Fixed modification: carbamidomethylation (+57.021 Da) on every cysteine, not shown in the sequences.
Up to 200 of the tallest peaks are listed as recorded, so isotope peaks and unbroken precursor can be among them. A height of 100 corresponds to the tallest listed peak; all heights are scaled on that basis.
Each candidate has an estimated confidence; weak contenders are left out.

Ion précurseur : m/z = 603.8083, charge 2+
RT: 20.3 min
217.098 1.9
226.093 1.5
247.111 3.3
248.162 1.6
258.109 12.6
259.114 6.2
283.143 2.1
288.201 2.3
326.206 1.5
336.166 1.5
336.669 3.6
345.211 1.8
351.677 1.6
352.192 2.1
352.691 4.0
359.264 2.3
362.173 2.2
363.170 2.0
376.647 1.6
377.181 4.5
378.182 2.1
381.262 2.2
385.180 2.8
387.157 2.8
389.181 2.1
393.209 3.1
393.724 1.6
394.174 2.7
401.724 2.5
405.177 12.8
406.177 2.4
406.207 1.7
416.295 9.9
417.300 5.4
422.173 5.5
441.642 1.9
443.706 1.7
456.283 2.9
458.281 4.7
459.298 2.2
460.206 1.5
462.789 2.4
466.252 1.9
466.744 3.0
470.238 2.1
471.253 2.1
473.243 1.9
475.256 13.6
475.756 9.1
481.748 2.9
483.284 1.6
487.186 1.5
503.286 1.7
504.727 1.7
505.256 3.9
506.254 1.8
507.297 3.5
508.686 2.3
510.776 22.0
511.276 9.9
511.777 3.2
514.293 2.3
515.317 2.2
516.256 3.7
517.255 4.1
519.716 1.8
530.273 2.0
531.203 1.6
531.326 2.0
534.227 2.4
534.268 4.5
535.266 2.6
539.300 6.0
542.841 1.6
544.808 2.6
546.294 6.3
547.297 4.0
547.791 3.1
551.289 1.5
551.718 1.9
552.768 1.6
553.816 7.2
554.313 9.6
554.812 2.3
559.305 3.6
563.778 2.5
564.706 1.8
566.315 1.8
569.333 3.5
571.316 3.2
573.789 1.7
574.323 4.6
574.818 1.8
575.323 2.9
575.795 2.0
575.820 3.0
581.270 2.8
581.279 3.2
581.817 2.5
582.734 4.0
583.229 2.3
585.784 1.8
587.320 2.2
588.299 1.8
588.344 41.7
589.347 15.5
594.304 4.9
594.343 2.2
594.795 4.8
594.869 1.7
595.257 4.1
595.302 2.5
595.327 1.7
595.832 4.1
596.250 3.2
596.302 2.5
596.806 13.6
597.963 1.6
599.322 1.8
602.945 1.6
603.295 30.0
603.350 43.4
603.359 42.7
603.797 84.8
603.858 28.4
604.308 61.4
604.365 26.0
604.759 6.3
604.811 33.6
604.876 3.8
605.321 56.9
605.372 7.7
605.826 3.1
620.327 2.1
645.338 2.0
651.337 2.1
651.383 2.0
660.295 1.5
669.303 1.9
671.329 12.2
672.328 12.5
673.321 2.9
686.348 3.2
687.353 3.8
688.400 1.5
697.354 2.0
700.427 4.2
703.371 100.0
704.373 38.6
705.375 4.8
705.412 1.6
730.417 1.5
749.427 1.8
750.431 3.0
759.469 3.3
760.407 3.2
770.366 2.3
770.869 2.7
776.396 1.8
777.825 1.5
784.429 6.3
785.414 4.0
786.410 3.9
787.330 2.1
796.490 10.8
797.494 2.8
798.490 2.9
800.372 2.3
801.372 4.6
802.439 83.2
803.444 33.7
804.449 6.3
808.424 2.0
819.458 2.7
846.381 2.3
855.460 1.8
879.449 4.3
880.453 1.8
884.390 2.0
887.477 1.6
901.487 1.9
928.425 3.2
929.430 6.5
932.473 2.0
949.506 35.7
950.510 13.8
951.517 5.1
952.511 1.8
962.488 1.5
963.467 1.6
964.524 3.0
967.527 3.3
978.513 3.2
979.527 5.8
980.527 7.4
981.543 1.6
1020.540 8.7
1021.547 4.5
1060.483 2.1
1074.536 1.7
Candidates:
* DAAFVDGDKIR (99%)
Molecular formula: C52H83N15O18
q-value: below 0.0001
Precursor neutral mass: 1205.602 Da
Annotation: 703.37 y6; 802.44 y7; 588.34 y5; 704.37 y6 iso1; 949.51 y8; 803.44 y7 iso1; 510.78 y9++; 589.35 y5 iso1; 950.51 y8 iso1; 475.26 y8++; 405.18 b4; 258.11 b3; 511.28 y9++ iso1; 416.30 y3; 475.76 y8++ iso1; 1020.54 y9; 546.29 y10++; 804.45 y7 iso2; 784.43 y7-H2O; 417.30 y3 iso1; 951.52 y8 iso2; 705.38 y6 iso2; 594.80 precursor-H2O++; 377.18 a4; 1021.55 y9 iso1; 785.41 y7-NH3; 511.78 y9++ iso2; 686.35 y6-NH3; 571.32 y5-NH3; 393.21 y7-NH3++; 466.74 y8-NH3++; 595.30 precursor-H2O++ iso1; 401.72 y7++; 406.18 b4 iso1; 514.29 y4-NH3; 288.20 y2; 362.17 int(FVD); 352.19 y6++; 378.18 a4 iso1; 531.33 y4; 932.47 y8-NH3; 466.25 y8-H2O++; 460.21 b9++

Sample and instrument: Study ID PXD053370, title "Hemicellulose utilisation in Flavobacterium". Sample organism: Flavobacterium sp. F52. Recorded for this sample: strain: DSM2064 (UW101); material: whole cells; medium: minimal A medium with xyloglucan. Protein digestion was performed with trypsin. The data come from Orbitrap Fusion.